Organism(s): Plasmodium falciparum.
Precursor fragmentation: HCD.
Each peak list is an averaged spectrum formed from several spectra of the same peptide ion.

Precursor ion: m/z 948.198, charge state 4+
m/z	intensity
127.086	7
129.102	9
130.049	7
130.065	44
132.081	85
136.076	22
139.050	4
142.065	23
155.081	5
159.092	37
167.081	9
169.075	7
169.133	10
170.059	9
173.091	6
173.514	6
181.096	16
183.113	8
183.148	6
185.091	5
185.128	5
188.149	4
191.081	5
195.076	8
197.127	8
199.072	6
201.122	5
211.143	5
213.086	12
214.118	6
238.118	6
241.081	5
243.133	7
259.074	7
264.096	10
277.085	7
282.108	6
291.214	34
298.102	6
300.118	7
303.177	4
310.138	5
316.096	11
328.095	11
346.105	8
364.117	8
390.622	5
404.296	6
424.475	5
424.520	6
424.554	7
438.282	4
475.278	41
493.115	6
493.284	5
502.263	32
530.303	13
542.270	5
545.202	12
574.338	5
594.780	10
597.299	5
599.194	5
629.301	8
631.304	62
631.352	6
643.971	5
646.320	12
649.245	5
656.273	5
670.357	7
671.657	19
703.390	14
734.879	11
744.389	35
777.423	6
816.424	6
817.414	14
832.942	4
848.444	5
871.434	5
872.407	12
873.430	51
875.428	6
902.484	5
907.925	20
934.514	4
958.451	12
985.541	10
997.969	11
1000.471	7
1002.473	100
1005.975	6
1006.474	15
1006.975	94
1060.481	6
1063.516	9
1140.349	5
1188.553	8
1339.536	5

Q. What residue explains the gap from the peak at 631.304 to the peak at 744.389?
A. The interval measures 113.085 and matches leucine or isoleucine (L/I), residue mass 113.084.

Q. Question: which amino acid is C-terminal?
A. R (arginine).

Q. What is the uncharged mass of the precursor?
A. From (m/z − 1.00728) × 4 we get 3788.763 Da.

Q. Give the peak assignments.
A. y2 +QR at 303.177; y4 +NI at 530.303; y5 +T at 631.352; y7 +DA at 817.414; y10 2+ +SYK[iTRAQ4plex] at 670.357; y11 2+ +E at 734.879; y13 2+ +C[Carbamidomethyl]D at 872.407; y14 2+ +A at 907.925; y15 2+ +T at 958.451; y16 2+ +P at 1006.975; y16 3+ at 671.657; y17 2+ +L at 1063.516; b3 +[iTRAQ4plex]-DLE at 502.263; b4 +E at 631.304; b5 +L at 744.389; b6 +E at 873.430; b7 +E at 1002.473; b8 +W at 1188.553; y16-H2O 2+ at 997.969; internal-TA-H2O at 155.081; internal-TA at 173.091; internal-IS-H2O at 183.113; internal-LP-CO at 183.148; internal-IS at 201.122; internal-LP at 211.143; internal-LE at 243.133; internal-EM[Oxidation]-H2O at 259.074; internal-EM[Oxidation] at 277.085; internal-SEM[Oxidation]-H2O at 346.105; internal-SEM[Oxidation] at 364.117; internal-PTAC[Carbamidomethyl]D at 545.202; imm(Y) at 136.076; imm(W) at 159.092

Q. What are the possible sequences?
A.
1. [iTRAQ4plex]-DLEELEEWISEM[Oxidation]LPTAC[Carbamidomethyl]DESYK[iTRAQ4plex]DATNIQR (good)

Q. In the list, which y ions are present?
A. y2, y4, y5, y7, y10, y11, y13, y14, y15, y16 and y17.

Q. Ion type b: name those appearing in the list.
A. b3, b4, b5, b6, b7 and b8.